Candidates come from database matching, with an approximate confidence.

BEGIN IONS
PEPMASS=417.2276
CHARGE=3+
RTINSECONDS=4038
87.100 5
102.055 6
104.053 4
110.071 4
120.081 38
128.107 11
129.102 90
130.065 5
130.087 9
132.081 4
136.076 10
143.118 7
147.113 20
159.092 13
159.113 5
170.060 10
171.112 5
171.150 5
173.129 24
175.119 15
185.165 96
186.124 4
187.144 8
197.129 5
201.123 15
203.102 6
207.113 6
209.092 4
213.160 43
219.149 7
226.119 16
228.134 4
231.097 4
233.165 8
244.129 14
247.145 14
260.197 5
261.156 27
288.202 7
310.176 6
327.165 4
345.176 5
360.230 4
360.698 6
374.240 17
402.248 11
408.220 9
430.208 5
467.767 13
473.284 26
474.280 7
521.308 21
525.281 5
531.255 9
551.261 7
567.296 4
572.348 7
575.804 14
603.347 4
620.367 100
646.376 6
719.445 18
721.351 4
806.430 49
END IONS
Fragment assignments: 120.081: F immonium; 159.092: W immonium; 173.129: a2; 175.119: y1; 201.123: b2; 288.202: y2; 327.165: internal-TDK-H2O; 345.176: internal-TDK; 402.248: y3; 430.208: internal-DKW; 467.767: y7++; 473.284: y4; 525.281: y8++; 531.255: internal-TDKW; 567.296: y9-NH3++; 575.804: y9++; 806.430: y6
Potential peptides:
- VTDKWFANLR	99%
Chemical formula: C58H88N16O15
Calculated monoisotopic mass: 1248.6615 Da
Precursor mass error: -0.4 ppm
Intensity explained: 27%
Cleavages seen: 8 of 9
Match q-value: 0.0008
Neutral mass: 1248.661 Da

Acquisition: Enzymatic digestion was performed using trypsin.